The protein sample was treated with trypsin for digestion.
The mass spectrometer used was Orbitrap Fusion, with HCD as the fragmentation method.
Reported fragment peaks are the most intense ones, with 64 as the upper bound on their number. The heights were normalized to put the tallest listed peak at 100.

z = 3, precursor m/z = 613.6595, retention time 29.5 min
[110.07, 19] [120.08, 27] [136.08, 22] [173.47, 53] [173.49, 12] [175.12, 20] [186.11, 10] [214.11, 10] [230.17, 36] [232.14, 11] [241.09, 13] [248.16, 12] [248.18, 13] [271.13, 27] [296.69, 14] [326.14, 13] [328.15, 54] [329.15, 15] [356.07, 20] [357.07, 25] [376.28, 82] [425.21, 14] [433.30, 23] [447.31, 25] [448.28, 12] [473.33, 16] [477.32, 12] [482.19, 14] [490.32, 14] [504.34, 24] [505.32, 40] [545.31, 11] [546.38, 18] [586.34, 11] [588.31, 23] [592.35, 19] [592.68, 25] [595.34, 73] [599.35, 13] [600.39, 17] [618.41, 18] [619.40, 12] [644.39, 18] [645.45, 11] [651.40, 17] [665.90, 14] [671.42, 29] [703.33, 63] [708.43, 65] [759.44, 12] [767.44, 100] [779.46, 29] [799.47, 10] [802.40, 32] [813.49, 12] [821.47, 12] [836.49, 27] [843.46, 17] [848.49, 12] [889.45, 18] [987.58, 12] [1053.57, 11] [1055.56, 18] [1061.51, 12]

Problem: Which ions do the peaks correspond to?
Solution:
  120.08 imm F
  175.12 y1
  230.17 whole tag
  232.14 y2
  448.28 b2
  588.31 y5
  595.34 b3
  703.33 y6
  708.43 b4
  779.46 b5
  802.40 y7
  836.49 b6

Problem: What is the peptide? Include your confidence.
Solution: [TMT6plex]-FAFIAGNSVDNEIGR
Certainty: near certain, 99%

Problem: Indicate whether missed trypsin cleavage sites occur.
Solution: No missed sites.

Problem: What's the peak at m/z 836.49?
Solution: mz=836.49; ion=b6; description=the first 6 residues (FAFIAG), charge 1+

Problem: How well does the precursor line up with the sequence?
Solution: The calculated value is m/z 613.6581, and the resulting error is +2.2 ppm.